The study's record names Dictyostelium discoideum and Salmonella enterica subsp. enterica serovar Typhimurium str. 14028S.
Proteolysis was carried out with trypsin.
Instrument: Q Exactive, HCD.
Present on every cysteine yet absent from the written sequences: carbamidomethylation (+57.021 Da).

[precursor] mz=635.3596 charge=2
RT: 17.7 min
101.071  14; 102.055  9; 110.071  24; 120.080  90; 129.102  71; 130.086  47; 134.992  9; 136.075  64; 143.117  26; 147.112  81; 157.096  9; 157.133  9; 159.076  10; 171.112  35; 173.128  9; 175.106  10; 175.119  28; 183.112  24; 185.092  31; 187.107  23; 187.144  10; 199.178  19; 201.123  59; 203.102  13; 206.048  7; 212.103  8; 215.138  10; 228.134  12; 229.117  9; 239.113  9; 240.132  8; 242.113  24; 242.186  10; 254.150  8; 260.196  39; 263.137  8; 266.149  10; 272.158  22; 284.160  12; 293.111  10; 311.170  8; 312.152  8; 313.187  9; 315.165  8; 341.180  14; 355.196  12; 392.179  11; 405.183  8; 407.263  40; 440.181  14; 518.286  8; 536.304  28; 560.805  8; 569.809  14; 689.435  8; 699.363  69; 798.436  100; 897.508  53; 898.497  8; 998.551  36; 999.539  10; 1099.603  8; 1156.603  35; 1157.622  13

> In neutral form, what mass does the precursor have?
Subtract 1.00728 from the m/z and multiply the result by 2: 1268.705 Da.

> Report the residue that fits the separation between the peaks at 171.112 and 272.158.
Gap of 101.046 observed, consistent with residue mass 101.048 for threonine (T).

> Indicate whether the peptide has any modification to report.
No modifications to list.

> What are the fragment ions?
147.112 y1 +K, 260.196 y2 +L, 407.263 y3 +F, 536.304 y4 +E, 699.363 y5 +Y, 798.436 y6 +V, 897.508 y7 +V, 998.551 y8 +T, 1099.603 y9 +T, 171.112 b2 +IG, 272.158 b3 +T, 129.102 y1-H2O, 130.086 y1-NH3, 242.186 y2-H2O, 341.180 y5-H2O++, 569.809 y10-H2O++, 254.150 b3-H2O, 355.196 b4-H2O, 143.117 a2, 159.076 int. GT, 173.128 int. TV-CO, 175.106 int. TT-CO, 183.112 int. TV-H2O, 185.092 int. TT-H2O, 201.123 int. TV, 203.102 int. TT, 263.137 int. VY, 293.111 int. YE, 392.179 int. VYE, 440.181 int. YEF, 102.055 imm(E), 120.080 imm(F), 136.075 imm(Y)

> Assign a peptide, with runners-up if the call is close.
IGTTVVYEFLK
Confidence: 99%

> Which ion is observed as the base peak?
What appears at m/z 798.436 is y6, namely the last 6 residues (VYEFLK), charge 1+.

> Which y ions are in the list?
y1, y2, y3, y4, y5, y6, y7, y8 and y9.